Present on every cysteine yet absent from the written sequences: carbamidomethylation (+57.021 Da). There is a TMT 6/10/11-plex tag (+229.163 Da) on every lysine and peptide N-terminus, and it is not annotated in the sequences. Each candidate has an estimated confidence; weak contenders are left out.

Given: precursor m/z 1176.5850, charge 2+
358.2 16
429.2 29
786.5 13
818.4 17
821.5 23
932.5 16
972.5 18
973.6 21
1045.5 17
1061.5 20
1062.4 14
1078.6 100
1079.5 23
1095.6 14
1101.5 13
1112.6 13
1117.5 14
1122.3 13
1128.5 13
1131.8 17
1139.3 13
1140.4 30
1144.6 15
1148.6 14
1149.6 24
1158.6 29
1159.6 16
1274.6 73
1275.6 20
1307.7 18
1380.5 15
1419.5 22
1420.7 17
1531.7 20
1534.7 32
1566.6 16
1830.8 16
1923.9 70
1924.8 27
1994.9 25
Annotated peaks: 821.5: y7; 1078.6: y9; 1307.7: y11; 1420.7: y12; 1534.7: y13; 1923.9: y16; 1994.9: y17; 358.2: b1; 429.2: b2; 818.4: b5; 932.5: b6; 1045.5: b7; 1159.6: b8; 1274.6: b9; 1531.7: b11; 1830.8: b14; 1061.5: y9-NH3; 1062.4: y9-NH3 isotope; 1079.5: y9 isotope; 1275.6: b9 isotope; 1924.8: y16 isotope
Plausible peptides:
#1 QAPYENLNDQELGEYLAR (prob. 99%)
Mass error: -1.8 ppm; Intensity explained: 65%; Source protein: Secretogranin-2 (Scg2, Q03517); Residues: 493-510; Stretches of unproven order: P3-E5, Q10-E11, L12-E14, Y15-R18

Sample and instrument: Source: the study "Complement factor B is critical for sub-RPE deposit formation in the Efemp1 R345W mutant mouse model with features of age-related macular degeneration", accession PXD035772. The origin of the sample is Mus musculus. Proteolysis: trypsin. Acquired on Orbitrap Fusion Lumos with CID. Expect fragment mass errors of up to 0.5 m/z.